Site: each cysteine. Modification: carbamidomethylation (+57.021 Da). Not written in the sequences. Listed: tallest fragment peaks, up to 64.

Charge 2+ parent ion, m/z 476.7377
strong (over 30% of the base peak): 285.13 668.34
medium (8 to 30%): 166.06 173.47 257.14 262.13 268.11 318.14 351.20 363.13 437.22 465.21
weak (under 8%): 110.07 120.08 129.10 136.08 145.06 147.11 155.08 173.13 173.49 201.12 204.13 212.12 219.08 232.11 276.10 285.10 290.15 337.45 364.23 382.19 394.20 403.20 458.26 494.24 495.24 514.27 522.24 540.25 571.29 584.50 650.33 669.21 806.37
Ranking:
1) FHPGYFGK | secure, 99%
Mods: none | Molecular formula: C48H61N11O10 | Monoisotopic mass: 951.4603 Da | Precursor error: +0.6 ppm | Explained intensity: 66% | Order taken from the database: none
Annotation: 147.11: y1 +K; 204.13: y2 +G; 351.20: y3 +F; 514.27: y4 +Y; 571.29: y5 +G; 668.34: y6 +P; 403.20: y7^2 +H; 285.13: b2 +FH; 382.19: b3 +P; 806.37: b7; 129.10: y1-H2O; 257.14: a2; 155.08: internal-PG; 318.14: internal-PGY; 465.21: internal-PGYF; 110.07: Imm-H; 120.08: Imm-F; 136.08: Imm-Y

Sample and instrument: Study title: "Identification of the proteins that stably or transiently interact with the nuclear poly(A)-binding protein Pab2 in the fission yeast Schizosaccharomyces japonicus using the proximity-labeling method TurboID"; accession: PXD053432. Species: Schizosaccharomyces japonicus. The sample: material: vegetative cells; genotype: parental strain (untagged); treatment: no bait (parental control); extract: streptavidin enrichment of biotinylated proteins. Enzyme: trypsin. Run on Orbitrap Fusion, fragmented with HCD.